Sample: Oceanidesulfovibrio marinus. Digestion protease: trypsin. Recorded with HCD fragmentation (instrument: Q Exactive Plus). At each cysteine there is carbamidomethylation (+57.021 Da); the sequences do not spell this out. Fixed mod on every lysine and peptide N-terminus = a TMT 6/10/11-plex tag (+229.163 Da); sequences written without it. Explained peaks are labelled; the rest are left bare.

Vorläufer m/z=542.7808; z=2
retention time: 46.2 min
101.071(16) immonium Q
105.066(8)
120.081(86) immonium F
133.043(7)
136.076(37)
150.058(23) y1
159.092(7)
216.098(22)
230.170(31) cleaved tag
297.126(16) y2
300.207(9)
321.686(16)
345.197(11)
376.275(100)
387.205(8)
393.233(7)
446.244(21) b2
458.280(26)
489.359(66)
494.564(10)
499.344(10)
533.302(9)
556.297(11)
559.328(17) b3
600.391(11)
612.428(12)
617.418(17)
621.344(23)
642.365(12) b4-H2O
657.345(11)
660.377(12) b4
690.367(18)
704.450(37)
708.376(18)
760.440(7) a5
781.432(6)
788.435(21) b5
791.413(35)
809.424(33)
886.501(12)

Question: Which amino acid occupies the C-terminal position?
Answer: Methionine, i.e. M.

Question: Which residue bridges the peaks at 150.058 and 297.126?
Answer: Measured gap 147.068 versus residue mass 147.068: a match to phenylalanine (F).

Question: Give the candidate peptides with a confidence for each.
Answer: TDLTQFM (very high)

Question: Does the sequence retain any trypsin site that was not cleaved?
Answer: None.

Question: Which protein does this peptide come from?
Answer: FAD-dependent oxidoreductase (E8L03_18010, A0ABX6NJ63), residues 89 to 95 (other genes whose proteins hold it: 1).

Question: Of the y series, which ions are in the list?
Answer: y1 and y2.

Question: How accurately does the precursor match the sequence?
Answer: Referenced to the computed m/z of 542.7809, the error is -0.3 ppm.